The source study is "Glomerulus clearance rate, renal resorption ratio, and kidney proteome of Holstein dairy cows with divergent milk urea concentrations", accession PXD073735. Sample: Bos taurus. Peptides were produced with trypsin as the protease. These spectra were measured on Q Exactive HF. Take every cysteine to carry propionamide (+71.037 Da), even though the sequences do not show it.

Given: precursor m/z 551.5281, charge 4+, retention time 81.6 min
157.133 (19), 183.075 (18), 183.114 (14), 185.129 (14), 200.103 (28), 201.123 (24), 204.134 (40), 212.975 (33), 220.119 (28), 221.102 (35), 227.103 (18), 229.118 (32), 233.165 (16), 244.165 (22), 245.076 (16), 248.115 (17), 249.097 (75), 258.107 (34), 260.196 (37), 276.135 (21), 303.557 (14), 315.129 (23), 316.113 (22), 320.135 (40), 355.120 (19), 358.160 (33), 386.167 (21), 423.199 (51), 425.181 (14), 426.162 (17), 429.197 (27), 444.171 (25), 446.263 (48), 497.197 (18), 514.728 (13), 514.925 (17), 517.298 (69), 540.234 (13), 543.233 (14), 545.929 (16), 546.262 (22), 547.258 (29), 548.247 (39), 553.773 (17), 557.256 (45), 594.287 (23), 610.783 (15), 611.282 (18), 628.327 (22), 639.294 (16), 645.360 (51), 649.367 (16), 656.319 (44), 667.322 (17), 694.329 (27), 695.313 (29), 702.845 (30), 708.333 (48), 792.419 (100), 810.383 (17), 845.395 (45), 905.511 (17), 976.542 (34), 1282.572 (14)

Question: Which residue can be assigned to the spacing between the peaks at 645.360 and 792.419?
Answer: The spacing of 147.059 matches phenylalanine (F), whose residue mass is 147.068.

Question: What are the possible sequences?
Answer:
* IDEAQVEQDAQALFQAGELK	0.99

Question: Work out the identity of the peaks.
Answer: 260.196: y2 | 446.263: y4 | 517.298: y5 | 645.360: y6 | 792.419: y7 | 905.511: y8 | 976.542: y9 | 229.118: b2 | 358.160: b3 | 429.197: b4 | 557.256: b5 | 656.319: b6 | 628.327: y6-NH3 | 540.234: b5-NH3 | 639.294: b6-NH3 | 201.123: a2 | 258.107: int AGE | 315.129: int QDA | 316.113: int DEA | 386.167: int DAQA | 444.171: int DEAQ

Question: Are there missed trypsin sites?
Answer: Missed cleavages: none.

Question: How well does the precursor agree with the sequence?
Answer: Referenced to the computed m/z of 551.5274, the error is +1.3 ppm.

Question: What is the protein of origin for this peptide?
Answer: Annexin A5 (ANXA5, P81287), residues 167 to 186.

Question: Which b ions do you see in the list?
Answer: b2, b3, b4, b5 and b6.